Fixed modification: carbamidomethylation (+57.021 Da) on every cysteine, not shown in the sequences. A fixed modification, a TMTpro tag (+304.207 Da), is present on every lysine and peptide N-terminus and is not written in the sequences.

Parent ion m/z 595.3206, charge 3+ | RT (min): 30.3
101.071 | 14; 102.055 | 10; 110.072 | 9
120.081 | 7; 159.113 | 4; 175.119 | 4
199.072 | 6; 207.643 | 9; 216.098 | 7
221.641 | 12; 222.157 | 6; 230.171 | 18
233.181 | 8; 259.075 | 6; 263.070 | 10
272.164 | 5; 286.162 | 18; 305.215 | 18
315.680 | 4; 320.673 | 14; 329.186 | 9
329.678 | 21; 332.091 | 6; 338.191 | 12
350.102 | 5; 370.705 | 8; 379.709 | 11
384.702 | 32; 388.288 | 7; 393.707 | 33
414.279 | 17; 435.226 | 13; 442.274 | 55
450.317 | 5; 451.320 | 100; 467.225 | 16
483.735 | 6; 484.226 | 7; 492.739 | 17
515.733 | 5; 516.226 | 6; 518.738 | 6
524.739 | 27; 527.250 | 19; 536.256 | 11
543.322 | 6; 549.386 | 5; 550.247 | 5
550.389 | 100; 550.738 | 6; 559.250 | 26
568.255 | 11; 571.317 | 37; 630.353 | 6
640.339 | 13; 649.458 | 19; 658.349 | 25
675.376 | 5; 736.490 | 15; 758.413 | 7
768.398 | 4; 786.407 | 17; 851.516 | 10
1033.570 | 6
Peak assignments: 451.32 (y1 +K), 550.39 (y2 +V), 649.46 (y3 +V), 736.49 (y4 +S), 851.52 (y5 +D), 442.27 (b1 +H), 221.64 (b1++), 571.32 (b2 +E), 286.16 (b2++), 658.35 (b3 +S), 329.68 (b3++), 786.41 (b4 +Q), 393.71 (b4++), 467.23 (b5++ +M(ox)), 524.74 (b6++ +D), 568.26 (b7++ +S), 640.34 (b3-H2O), 320.67 (b3-H2O++), 768.40 (b4-H2O), 384.70 (b4-H2O++), 515.73 (b6-H2O++), 516.23 (b6-NH3++), 559.25 (b7-H2O++), 414.28 (a1), 543.32 (a2), 630.35 (a3), 758.41 (a4), 216.10 (int. SQ), 263.07 (int. M(ox)D), 332.09 (int. M(ox)DS-H2O), 350.10 (int. M(ox)DS), 101.07 (immonium Q), 102.06 (immonium E), 110.07 (immonium H), 305.22 (cleaved tag)
Possible peptides:
1. HESQM(ox)DSVVK	99%
Modified residues: oxidation on M5
Molecular formula: C63[13C]14H128N16[15N]4O25S
Precursor mass error: -1.8 ppm
Intensity explained: 76%
From protein: Receptor expression-enhancing protein 5 (REEP5, Q00765)
Residues: 148-157
Species: Homo sapiens
Stretches of unproven order: none

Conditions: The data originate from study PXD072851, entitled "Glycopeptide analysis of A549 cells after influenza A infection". Conditions of this sample: organism: Homo sapiens; influenza A virus; strain: A549; material: cells; fraction: F13. Digest: trypsin. Fragmentation type: HCD.